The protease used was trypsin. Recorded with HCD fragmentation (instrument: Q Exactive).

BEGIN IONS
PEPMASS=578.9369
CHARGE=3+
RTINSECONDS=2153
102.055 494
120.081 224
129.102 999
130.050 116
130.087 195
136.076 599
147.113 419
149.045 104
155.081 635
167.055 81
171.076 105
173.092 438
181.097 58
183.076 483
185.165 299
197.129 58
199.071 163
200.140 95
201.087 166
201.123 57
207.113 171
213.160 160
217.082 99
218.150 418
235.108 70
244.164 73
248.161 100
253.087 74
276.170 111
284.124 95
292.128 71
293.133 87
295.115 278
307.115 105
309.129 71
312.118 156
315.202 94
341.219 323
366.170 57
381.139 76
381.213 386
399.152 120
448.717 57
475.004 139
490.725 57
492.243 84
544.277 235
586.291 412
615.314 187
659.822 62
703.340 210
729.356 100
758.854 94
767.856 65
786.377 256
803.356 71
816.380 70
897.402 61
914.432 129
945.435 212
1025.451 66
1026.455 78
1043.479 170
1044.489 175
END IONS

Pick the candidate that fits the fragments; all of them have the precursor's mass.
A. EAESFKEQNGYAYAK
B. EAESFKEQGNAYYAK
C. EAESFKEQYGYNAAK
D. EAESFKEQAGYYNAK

B (EAESFKEQGNAYYAK). Matching b and y ions: 12 for A, 14 for B, 10 for C and 10 for D.

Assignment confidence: secure, 99%
Explained peaks: y1 147.113, y2 218.150, y3 381.213, y4 544.277, y5 615.314, y6 729.356, y7 786.377, y8 914.432, y9 1043.479, y10++ 586.291, y11++ 659.822, y12++ 703.340, y13++ 767.856, b2 201.087, y1-H2O 129.102, y1-NH3 130.087, y2-H2O 200.140, y2-NH3 201.123, y8-NH3 897.402, y9-NH3 1026.455, y13-H2O++ 758.854, b2-H2O 183.076, b3-H2O 312.118, b4-H2O 399.152, b7-H2O 803.356, a1 102.055, a2 173.092, int. ES-H2O 199.071, int. SF-CO 207.113, int. ES 217.082, int. SF 235.108, int. FK 276.170, int. ESFK 492.243, immonium F 120.081, immonium Y 136.076, y9 M+1 1044.489